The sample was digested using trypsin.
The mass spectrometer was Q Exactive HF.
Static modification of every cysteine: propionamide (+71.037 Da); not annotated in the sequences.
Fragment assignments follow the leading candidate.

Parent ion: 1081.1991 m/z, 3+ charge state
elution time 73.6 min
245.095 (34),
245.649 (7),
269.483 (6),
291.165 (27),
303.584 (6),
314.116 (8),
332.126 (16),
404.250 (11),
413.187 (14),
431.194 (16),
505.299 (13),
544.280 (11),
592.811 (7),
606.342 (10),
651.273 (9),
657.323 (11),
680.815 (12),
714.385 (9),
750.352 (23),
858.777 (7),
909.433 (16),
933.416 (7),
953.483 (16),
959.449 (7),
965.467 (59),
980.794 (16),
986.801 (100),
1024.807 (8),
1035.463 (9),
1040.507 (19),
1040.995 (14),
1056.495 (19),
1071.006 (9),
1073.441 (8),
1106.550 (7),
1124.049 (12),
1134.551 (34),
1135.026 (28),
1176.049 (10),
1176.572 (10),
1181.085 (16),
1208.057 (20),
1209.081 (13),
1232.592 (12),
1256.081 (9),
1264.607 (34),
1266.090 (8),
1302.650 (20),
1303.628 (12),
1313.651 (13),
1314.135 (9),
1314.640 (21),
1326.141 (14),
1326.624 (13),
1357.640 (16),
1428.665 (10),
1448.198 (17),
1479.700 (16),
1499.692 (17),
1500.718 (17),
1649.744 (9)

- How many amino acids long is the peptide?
  30 residues in total.

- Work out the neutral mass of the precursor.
  First m/z − 1.00728, then × 3: 3240.575 Da.

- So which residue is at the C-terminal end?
  Lysine, K.

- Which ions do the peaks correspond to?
  291.165: y3, 404.250: y4, 505.299: y5, 606.342: y6, 909.433: y8, 1056.495: y9, 592.811: y10^2, 1313.651: y11, 657.323: y11^2, 1428.665: y12, 1499.692: y13, 750.352: y13^2, 1134.551: y21^2, 1208.057: y22^2, 1264.607: y23^2, 1314.135: y24^2, 1357.640: y25^2, 1479.700: y27^2, 986.801: y27^3, 714.385: b7, 1256.081: y23-NH3^2, 314.116: internal PM(+15.99)S-H2O, 332.126: internal PM(+15.99)S, 431.194: internal PM(+15.99)SV, 544.280: internal PM(+15.99)SVL, 1314.640: y24^2 M+1

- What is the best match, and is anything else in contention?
  1. LGIPM(+15.99)SVLM(+15.99)GANIANEVADEKFCETTIGSK: 0.99